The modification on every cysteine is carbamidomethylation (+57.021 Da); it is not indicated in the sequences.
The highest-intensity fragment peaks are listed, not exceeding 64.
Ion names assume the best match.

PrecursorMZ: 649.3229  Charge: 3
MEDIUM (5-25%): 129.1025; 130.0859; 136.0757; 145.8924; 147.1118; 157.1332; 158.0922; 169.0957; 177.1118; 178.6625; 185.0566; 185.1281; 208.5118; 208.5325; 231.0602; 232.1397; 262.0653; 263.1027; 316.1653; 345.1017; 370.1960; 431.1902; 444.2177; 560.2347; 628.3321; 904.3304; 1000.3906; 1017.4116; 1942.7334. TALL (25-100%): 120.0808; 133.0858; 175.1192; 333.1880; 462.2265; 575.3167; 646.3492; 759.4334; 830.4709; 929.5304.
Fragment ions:
y1 +R	175.1192
y2 +G	232.1397
y3 +T	333.1880
y4 +E	462.2265
y5 +L	575.3167
y6 +A	646.3492
y7 +L	759.4334
y8 +A	830.4709
y9 +V	929.5304
b2 +DD	231.0602
b3 +N	345.1017
b8	904.3304
b9 +L	1017.4116
y1-NH3	158.0922
y4-H2O	444.2177
y6-H2O	628.3321
b9-NH3	1000.3906
AL-CO internal	157.1332
PA internal	169.0957
AL internal	185.1281
FD internal	263.1027
PAF internal	316.1653
PAFD internal	431.1902
PAFDE internal	560.2347
immonium F	120.0808
Top hit: DDNPAFDELVALALETGR, 0.99
Modified residues: none; Formula: C84H132N22O31; Mass error: +2.0 ppm; Cleavages seen: 12 of 17; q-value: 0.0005; Precursor neutral mass: 1944.947 Da; Order not fixed by the main ion series: P4-E8

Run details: The sample was digested using trypsin. Acquired on Q Exactive with HCD.